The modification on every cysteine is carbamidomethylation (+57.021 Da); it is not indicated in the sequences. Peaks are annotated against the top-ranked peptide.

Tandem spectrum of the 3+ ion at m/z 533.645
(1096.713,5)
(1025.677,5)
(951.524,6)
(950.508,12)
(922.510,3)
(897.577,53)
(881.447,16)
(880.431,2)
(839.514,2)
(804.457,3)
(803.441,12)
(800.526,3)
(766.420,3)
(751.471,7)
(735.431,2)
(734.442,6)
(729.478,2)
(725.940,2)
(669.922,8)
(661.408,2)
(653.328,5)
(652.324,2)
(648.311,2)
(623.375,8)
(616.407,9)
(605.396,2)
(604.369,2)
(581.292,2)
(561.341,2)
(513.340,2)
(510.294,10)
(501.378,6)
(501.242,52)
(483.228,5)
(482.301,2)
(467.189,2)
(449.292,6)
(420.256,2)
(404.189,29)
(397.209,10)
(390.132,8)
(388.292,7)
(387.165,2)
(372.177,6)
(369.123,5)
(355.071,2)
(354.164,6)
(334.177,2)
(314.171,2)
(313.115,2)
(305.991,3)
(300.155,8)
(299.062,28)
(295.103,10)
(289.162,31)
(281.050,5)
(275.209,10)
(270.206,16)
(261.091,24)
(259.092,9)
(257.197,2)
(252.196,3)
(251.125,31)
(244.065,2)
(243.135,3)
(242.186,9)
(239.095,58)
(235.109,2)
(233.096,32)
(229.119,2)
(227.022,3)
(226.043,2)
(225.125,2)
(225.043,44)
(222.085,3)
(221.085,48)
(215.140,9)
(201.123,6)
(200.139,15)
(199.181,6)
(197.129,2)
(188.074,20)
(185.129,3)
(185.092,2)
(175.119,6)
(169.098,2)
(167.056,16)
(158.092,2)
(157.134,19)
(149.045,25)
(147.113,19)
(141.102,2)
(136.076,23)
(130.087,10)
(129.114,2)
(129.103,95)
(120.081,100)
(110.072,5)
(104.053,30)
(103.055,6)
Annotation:
y1: 147.11
y2: 275.21
y3: 388.29
y4: 501.38
y5: 616.41
y6: 729.48
y7: 800.53
y8: 897.58
y8^2: 449.29
y9: 1025.68
y9^2: 513.34
y10: 1096.71
y11^2: 605.40
y12^2: 669.92
y13^2: 734.44
b2: 261.09
b3: 390.13
y1-H2O: 129.10
y1-NH3: 130.09
y2-H2O: 257.20
y12-NH3^2: 661.41
a2: 233.10
int AID: 300.16
int ELA: 314.17
int EEL-H2O: 354.16
int EEL: 372.18
int PAID: 397.21
int PAIDI: 510.29
int PAIDIL: 623.38
Imm-M: 104.05
Leading candidate: MEELAKPAIDILKK
Assignment confidence: 99%
Chemical formula: C72H127N17O21S
Backbone bonds with an ion: 13 of 13
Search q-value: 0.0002
Protein match: Valine--tRNA ligase (valS, Q180A1)
Order not shown by the fragments: none

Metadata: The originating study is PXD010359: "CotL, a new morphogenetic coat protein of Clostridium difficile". The sample was taken from Clostridioides difficile 630. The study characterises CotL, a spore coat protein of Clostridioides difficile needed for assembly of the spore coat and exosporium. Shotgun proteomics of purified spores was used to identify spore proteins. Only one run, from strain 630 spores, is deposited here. Conditions of this sample: strain: 630; material: spores; extract: total spore proteins, urea 8 M. Peptides were generated by digestion with trypsin. Fragmentation was carried out by HCD, with Q Exactive HF as the instrument.